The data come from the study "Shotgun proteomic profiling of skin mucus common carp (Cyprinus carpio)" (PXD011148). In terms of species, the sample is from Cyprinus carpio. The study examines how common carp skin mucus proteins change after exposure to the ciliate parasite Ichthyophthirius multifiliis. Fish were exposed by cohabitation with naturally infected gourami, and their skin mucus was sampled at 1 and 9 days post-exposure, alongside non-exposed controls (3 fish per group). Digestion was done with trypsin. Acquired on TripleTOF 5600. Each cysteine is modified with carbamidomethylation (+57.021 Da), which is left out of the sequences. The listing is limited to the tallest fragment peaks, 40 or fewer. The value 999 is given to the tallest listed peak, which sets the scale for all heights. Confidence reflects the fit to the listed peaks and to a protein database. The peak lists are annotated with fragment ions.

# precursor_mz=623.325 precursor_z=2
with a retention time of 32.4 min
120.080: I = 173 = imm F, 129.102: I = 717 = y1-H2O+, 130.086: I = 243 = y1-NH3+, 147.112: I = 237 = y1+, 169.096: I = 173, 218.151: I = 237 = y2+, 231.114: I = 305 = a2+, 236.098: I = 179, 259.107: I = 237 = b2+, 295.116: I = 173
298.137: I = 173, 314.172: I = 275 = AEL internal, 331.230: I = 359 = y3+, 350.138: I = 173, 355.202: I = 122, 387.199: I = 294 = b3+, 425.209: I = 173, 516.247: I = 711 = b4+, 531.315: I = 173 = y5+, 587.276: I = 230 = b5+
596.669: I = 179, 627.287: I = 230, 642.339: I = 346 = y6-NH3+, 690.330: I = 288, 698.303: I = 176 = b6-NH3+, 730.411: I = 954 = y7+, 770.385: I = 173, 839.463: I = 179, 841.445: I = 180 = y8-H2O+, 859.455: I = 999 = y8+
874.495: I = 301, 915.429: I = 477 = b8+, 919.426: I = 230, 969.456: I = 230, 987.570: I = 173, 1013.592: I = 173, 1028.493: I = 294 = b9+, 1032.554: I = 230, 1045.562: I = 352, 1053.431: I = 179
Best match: [Gln->pyro-Glu]-QFKEAQAELAK 0.99
Mods: cyclisation to pyroglutamate on the N-terminus
Formula: C56H88N14O18
Matched intensity: 65%
Backbone bonds with an ion: 8 of 10